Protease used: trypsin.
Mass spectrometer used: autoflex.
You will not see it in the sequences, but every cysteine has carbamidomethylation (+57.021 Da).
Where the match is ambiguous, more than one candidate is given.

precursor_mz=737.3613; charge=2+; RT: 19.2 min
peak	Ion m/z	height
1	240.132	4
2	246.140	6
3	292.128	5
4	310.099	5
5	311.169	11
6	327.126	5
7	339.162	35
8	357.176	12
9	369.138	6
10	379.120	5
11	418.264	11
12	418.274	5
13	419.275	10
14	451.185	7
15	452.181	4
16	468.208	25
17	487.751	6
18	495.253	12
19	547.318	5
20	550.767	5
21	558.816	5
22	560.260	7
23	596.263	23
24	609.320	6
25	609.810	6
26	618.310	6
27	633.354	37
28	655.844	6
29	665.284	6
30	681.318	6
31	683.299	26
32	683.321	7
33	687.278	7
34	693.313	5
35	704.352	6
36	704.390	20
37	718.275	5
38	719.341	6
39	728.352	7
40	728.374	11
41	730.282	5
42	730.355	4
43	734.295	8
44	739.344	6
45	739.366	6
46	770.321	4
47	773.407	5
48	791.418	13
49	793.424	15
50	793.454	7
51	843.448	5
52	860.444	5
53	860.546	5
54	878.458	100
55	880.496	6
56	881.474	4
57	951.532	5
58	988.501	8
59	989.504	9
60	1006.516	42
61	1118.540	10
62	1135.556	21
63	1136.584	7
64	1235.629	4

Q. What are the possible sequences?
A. [Gln->pyro-Glu]-QQVEQSSASQTGIK (prob. 0.99)

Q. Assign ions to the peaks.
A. 311.17 a3+, 339.16 b3+, 357.18 internal-QVE, 418.26 y4+, 451.19 b4-NH3+, 468.21 b4+, 495.25 y10-NH3++, 596.26 b5+, 633.35 y6+, 665.28 b6-H2O+, 683.30 b6+, 704.39 y7+, 728.35 parent-H2O++, 770.32 b7+, 773.41 y8-H2O+, 791.42 y8+, 860.44 y9-H2O+, 878.46 y9+, 988.50 y10-H2O+, 989.50 y10-NH3+, 1006.52 y10+, 1118.54 y11-NH3+, 1135.56 y11+

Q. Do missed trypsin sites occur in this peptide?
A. No.

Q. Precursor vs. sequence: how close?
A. Referenced to the computed m/z of 737.3626, the error is -1.8 ppm.

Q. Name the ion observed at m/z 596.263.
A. mz=596.263; ion=b5+; description=the first 5 residues (QQVEQ), charge 1+